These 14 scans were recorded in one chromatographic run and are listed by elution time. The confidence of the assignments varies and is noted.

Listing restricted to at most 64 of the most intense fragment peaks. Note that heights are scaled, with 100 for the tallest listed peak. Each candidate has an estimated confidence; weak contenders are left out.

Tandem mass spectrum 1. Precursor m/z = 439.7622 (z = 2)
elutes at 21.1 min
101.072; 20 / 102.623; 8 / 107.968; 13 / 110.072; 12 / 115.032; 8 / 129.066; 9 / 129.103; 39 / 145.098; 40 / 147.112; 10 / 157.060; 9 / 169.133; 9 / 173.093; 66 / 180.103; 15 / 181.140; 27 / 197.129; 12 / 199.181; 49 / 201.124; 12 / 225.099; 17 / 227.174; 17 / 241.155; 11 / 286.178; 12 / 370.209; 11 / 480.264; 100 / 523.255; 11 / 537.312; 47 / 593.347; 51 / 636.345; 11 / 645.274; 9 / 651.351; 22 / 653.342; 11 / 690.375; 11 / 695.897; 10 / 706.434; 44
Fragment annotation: 101.072 Imm-Q; 145.098 a2; 173.093 b2; 181.140 y1; 286.178 b3; 480.264 y5; 593.347 y6; 706.434 y7
Sequence: TALLGGGQR(+6.02) [0.99]
Protein: Propionyl-CoA carboxylase beta chain, mitochondrial (PCCB, P05166) | Order taken from the database: T1-A2, G5-Q8

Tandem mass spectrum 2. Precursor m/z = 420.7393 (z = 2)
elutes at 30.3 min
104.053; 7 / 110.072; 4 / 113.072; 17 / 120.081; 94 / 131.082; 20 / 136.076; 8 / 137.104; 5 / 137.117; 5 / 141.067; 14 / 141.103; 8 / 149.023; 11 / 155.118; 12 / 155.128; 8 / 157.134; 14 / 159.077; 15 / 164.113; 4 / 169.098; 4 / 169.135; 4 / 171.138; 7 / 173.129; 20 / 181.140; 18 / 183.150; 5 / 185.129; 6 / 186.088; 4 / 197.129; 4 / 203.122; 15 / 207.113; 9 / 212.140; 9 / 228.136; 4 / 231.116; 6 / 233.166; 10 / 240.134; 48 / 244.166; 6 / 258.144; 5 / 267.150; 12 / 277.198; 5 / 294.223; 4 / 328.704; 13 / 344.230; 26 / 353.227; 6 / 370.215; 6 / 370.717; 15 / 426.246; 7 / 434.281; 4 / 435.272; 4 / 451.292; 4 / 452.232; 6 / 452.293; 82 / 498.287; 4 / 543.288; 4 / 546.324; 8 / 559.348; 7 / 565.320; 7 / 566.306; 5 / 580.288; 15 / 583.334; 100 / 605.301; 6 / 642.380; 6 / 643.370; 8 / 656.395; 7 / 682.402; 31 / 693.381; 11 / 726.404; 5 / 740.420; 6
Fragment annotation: 104.053 Imm-M; 131.082 a2; 141.067 b2-18; 159.077 b2; 164.113 y1-17; 181.140 y1; 203.122 int VM-28; 231.116 int VM; 240.134 b3-18; 258.144 b3; 277.198 y2-17; 294.223 y2; 434.281 y4-18; 452.293 y4; 565.320 y5-18; 566.306 y5-17; 583.334 y5; 682.402 y6
Sequence: GTVMGTLR(+6.02) [0.99]
Protein: Major facilitator superfamily domain-containing protein 10 (MFSD10, Q14728) | Order taken from the database: G1-T2, G5-T6

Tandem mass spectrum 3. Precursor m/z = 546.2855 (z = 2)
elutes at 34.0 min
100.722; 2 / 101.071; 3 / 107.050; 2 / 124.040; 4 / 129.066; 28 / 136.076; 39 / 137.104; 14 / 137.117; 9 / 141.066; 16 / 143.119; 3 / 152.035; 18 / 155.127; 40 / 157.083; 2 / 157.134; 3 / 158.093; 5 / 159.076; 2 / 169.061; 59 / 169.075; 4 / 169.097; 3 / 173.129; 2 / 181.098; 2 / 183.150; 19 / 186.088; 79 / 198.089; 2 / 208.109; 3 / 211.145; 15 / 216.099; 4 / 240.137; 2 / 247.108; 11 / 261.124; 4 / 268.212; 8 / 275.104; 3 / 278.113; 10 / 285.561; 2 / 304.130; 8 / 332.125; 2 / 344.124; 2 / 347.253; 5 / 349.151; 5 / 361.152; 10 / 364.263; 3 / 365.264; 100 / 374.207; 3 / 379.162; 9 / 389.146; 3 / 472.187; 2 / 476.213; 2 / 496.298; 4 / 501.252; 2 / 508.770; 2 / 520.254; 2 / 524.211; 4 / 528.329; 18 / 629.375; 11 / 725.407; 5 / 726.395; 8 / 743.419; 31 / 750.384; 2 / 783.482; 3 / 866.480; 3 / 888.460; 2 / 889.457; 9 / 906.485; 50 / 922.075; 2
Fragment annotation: 101.071 Imm-Q; 136.076 Imm-Y; 137.117 y1-18; 155.127 y1; 158.093 a2; 169.061 b2-17; 183.150 int PI-28; 186.088 b2; 198.089 int NT-18; 211.145 int PI; 216.099 int NT; 261.124 int YP; 268.212 y2; 278.113 int YN; 332.125 b3-17; 347.253 y3-18; 349.151 b3; 361.152 int YNT-18; 365.264 y3; 374.207 int YPI; 379.162 int YNT; 476.213 int NTYP; 508.770 y8-18^2; 528.329 y4; 629.375 y5; 725.407 y6-18; 726.395 y6-17; 743.419 y6; 889.457 y7-17; 906.485 y7
Sequence: GQYNTYPIK(+8.01) [0.99]
Protein: Protein transport protein Sec61 subunit alpha isoform 1 (SEC61A1, P61619) | Order taken from the database: G1-Q2

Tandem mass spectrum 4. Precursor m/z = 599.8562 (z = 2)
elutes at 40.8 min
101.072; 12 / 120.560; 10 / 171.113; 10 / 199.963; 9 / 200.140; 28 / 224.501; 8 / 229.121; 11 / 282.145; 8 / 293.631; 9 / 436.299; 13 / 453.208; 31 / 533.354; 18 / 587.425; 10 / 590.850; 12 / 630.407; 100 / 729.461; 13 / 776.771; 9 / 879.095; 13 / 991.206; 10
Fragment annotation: 101.072 a1; 171.113 int AV; 200.140 a2; 436.299 y4; 453.208 b5-17; 533.354 y5; 590.850 parent-18^2; 630.407 y6; 729.461 y7
Sequence: QVGNAVPPPLAK(+8.01) [0.90]
Protein: DNA (cytosine-5)-methyltransferase 1 (DNMT1, P26358) | Order taken from the database: Q1-A5, P9-K12

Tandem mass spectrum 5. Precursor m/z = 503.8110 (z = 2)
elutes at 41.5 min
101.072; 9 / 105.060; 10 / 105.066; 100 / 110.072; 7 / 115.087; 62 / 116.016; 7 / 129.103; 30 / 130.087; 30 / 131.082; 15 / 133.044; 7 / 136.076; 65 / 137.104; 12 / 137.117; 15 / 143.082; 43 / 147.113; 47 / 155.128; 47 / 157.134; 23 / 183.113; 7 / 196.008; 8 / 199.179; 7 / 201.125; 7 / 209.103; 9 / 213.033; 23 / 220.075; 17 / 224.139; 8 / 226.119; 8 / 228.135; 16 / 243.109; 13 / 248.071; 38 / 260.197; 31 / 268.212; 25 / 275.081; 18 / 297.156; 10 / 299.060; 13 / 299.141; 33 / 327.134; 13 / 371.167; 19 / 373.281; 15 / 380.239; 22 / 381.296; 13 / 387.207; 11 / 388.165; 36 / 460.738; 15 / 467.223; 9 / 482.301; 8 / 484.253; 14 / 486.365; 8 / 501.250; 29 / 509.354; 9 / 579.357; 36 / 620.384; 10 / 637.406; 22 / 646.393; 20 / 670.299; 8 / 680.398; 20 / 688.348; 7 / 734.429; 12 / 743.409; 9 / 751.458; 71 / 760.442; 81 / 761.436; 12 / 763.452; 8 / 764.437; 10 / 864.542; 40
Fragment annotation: 101.072 Imm-Q; 115.087 a2; 137.117 y1-18; 143.082 b2; 155.128 y1; 268.212 y2; 371.167 int NQQ; 381.296 y3; 484.253 int LNQQ; 509.354 y4; 620.384 y5-17; 734.429 y6-17; 751.458 y6; 864.542 y7
Sequence: AALNQQILK(+8.01) [0.99]
Protein: Rhophilin-2 (RHPN2, Q8IUC4) | Order taken from the database: N4-Q5

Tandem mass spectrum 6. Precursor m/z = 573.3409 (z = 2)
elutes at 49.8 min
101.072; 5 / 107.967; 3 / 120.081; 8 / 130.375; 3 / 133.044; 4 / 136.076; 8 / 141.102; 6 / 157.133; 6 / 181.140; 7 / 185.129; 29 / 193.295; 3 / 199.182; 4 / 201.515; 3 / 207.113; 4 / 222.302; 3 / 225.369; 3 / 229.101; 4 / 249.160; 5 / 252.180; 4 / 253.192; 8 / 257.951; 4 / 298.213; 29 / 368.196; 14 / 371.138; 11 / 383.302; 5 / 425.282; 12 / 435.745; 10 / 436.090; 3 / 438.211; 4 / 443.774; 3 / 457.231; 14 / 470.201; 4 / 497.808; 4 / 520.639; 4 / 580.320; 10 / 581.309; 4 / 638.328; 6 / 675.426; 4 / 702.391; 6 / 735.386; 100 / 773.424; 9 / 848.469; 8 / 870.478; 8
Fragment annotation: 101.072 Imm-Q; 157.133 a2; 181.140 y1; 185.129 b2; 298.213 b3; 368.196 y8^2; 581.309 y6; 638.328 y7; 735.386 y8; 848.469 y9
Sequence: LAIIPGGGGTQR(+6.02) [0.99]
Protein: Methylglutaconyl-CoA hydratase, mitochondrial (AUH, Q13825) | Order taken from the database: L1-A2, G7-Q11

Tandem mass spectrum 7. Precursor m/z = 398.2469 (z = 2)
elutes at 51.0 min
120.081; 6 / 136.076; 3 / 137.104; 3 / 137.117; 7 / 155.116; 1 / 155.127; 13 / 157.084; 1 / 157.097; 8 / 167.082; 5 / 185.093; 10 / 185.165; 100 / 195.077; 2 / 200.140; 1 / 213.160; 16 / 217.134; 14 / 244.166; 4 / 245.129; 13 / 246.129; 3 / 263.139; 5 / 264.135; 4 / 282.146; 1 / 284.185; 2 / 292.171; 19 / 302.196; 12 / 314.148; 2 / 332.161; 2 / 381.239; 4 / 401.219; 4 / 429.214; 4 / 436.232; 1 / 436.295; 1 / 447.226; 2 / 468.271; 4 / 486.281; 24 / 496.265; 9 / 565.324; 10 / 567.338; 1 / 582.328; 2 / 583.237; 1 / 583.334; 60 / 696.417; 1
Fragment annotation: 120.081 Imm-F; 137.117 y1-18; 155.127 y1; 157.097 int PS-28; 167.082 int PS-18; 185.093 int PS; 185.165 a2; 213.160 b2; 217.134 int PF-28; 245.129 int PF; 264.135 int PSP-18; 282.146 int PSP; 284.185 y2-18; 292.171 y5^2; 302.196 y2; 314.148 int SPF-18; 332.161 int SPF; 381.239 y3-18; 429.214 int PSPF; 468.271 y4-18; 486.281 y4; 565.324 y5-18; 583.334 y5; 696.417 y6
Sequence: VIPSPFK(+8.01) [0.99]
Protein: Serine hydroxymethyltransferase, mitochondrial (SHMT2, P34897) | Order taken from the database: S4-P5

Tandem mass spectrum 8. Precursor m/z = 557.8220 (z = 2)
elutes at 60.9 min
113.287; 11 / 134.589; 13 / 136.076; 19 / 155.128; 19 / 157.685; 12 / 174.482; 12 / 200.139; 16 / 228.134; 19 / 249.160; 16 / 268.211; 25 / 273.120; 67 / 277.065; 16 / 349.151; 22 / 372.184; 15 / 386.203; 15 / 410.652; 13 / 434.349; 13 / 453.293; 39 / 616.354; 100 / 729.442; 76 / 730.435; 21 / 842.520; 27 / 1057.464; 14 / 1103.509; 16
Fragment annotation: 136.076 Imm-Y; 155.128 y1; 200.139 int NL-28; 228.134 int NL; 268.211 y2; 273.120 b3; 349.151 int YGQ; 386.203 b4; 453.293 y4; 616.354 y5; 729.442 y6; 842.520 y7
Sequence: ASNLLYGQLK(+8.01) [0.99]
Protein: DnaJ homolog subfamily C member 10 (DNAJC10, Q8IXB1) | Order taken from the database: A1-N3, G7-Q8

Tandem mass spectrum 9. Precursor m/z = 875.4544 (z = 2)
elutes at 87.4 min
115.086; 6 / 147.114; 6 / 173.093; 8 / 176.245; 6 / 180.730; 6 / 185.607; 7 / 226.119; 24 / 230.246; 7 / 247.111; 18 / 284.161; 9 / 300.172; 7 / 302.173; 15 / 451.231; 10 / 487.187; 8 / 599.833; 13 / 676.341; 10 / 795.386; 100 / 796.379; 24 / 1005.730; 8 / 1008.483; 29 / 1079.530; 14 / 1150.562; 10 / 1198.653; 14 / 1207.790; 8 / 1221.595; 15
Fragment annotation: 284.161 b3-18; 302.173 b3; 795.386 y9; 1008.483 y12; 1079.530 y13; 1150.562 y14; 1221.595 y15
Sequence: TSIVQAAAGGVPGGGSNNGK(+8.01) [0.90]
Protein: PDZ and LIM domain protein 7 (PDLIM7, Q9NR12) | Order taken from the database: T1-I3, V4-Q5, G9-V11, P12-K20

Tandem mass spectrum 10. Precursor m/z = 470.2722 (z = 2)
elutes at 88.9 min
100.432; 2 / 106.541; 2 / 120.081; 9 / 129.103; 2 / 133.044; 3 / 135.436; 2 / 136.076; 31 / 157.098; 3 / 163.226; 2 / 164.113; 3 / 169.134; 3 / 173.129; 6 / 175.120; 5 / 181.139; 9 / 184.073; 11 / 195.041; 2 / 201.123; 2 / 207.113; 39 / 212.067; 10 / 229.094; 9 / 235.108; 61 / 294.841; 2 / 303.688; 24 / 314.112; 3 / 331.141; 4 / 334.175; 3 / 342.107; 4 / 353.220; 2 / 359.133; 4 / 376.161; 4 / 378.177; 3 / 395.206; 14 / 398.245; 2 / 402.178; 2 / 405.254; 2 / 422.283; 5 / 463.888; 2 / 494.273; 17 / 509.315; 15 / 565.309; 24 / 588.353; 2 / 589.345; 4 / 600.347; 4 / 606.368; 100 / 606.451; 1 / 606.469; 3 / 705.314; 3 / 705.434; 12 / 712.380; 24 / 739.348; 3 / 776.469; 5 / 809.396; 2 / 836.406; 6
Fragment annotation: 136.076 Imm-Y; 164.113 y1-17; 181.139 y1; 207.113 a2; 235.108 b2; 303.688 y6^2; 334.175 b3; 353.220 y7^2; 405.254 y4-17; 422.283 y4; 509.315 y5; 588.353 y6-18; 589.345 y6-17; 606.368 y6; 705.434 y7; 776.469 y8
Sequence: YAVPSAGLR(+6.02) [0.99]
Protein: DNA-dependent protein kinase catalytic subunit (PRKDC, P78527) | Order taken from the database: A6-L8

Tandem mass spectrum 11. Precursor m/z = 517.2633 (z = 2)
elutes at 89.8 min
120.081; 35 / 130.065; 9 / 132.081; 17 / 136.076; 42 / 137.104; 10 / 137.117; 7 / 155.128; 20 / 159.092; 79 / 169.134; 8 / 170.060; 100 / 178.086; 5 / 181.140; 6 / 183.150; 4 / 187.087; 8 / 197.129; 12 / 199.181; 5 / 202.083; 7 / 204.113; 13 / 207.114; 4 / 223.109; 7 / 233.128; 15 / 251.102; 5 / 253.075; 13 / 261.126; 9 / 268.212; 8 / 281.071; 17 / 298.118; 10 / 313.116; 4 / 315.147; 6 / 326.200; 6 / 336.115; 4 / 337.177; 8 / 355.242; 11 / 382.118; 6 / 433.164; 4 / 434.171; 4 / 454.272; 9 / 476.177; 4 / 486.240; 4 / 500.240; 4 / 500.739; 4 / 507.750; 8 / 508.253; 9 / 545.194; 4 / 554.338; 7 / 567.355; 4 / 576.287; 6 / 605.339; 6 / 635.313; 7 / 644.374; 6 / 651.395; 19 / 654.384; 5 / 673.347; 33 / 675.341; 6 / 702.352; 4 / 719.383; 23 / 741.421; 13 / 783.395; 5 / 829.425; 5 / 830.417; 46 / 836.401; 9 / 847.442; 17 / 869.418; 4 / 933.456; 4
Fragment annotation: 136.076 Imm-Y; 137.117 y1-18; 155.128 y1; 159.092 Imm-W; 268.212 y2; 298.118 b2-17; 315.147 b2; 355.242 y3; 508.253 parent-18^2; 605.339 y5; 702.352 y6-17; 719.383 y6; 829.425 y7-18; 830.417 y7-17; 847.442 y7
Sequence: WQNSYSIK(+8.01) [0.99]
Order taken from the database: S4-Y5

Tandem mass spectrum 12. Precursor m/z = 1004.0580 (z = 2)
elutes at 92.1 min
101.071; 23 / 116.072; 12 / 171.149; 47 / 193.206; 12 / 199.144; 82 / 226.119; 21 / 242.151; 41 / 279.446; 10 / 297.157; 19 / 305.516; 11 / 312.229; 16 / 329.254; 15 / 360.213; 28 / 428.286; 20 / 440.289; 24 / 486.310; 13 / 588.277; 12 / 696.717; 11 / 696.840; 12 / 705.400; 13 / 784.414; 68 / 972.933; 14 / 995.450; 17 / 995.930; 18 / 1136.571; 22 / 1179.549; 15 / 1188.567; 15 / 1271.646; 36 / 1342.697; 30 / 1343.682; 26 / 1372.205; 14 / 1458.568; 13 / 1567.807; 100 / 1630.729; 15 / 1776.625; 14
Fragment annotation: 101.071 Imm-Q; 171.149 a2; 199.144 b2; 226.119 int QP; 242.151 int LQ; 297.157 int PQA; 312.229 b3; 440.289 b4; 784.414 y17^2; 1342.697 y15; 1567.807 b17
Sequence: VVLQPQAGSSQGASSGLSVVK(+8.01) [0.70]

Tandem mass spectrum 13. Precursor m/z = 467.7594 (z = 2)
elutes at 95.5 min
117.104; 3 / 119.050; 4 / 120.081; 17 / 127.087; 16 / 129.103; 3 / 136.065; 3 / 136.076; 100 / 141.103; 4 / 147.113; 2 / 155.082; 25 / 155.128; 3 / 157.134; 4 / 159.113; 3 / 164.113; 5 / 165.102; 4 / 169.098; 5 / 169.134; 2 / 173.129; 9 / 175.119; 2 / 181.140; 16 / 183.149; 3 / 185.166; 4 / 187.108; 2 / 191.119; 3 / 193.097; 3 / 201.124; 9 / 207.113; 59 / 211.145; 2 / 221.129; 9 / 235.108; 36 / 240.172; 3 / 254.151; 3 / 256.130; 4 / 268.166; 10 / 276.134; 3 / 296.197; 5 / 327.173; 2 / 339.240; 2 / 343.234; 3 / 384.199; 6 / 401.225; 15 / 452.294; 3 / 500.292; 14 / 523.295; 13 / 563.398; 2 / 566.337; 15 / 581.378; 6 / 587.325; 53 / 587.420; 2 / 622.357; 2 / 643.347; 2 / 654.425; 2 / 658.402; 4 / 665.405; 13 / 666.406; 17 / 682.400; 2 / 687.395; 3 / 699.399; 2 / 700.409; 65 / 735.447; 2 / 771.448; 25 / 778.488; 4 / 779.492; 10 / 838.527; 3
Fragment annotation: 136.076 Imm-Y; 159.113 int SV-28; 164.113 y1-17; 169.098 int SV-18; 173.129 int LS-28; 181.140 y1; 187.108 int SV; 201.124 int LS; 207.113 a2; 235.108 b2; 327.173 y2-17; 384.199 y3-17; 401.225 y3; 500.292 y4; 587.325 y5; 682.400 y6-18; 700.409 y6; 771.448 y7
Sequence: YALSVGYR(+6.02) [0.99]
Protein: Aldo-keto reductase family 1 member A1 (AKR1A1, P14550) | Order taken from the database: G6-Y7

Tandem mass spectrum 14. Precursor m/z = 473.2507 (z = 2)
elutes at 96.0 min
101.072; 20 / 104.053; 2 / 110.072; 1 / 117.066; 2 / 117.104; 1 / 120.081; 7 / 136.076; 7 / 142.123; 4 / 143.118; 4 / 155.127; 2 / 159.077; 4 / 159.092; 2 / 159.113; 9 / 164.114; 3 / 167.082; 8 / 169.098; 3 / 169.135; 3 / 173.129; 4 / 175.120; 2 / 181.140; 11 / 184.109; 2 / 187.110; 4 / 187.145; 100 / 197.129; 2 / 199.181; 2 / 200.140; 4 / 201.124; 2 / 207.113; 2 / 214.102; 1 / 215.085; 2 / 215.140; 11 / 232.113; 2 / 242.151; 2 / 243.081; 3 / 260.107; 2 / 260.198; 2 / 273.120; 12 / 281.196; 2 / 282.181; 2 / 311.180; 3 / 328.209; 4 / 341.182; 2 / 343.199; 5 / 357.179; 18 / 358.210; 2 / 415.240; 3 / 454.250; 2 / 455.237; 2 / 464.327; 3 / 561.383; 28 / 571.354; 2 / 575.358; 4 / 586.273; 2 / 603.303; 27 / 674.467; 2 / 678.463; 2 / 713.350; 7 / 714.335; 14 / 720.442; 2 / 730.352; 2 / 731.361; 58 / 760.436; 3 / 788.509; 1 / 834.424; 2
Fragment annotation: 101.072 Imm-Q; 104.053 Imm-M; 120.081 Imm-F; 164.114 y1-17; 181.140 y1; 187.145 a2; 197.129 b2-18; 215.140 b2; 232.113 int QM-28; 242.151 int IQ; 260.107 int QM; 311.180 y2-17; 328.209 y2; 343.199 b3; 357.179 y6-18^2; 415.240 y3; 454.250 y4-18; 455.237 y4-17; 586.273 y5-17; 603.303 y5; 713.350 y6-18; 714.335 y6-17; 731.361 y6
Sequence: TIQMGSFR(+6.02) [0.99]
Protein: Protein canopy homolog 2 (CNPY2, Q9Y2B0) | Order taken from the database: T1-I2, M4-G5

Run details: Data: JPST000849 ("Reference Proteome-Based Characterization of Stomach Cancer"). Sample from Homo sapiens. Digested with trypsin. For these measurements the instrument was Q Exactive and fragmentation was done by HCD.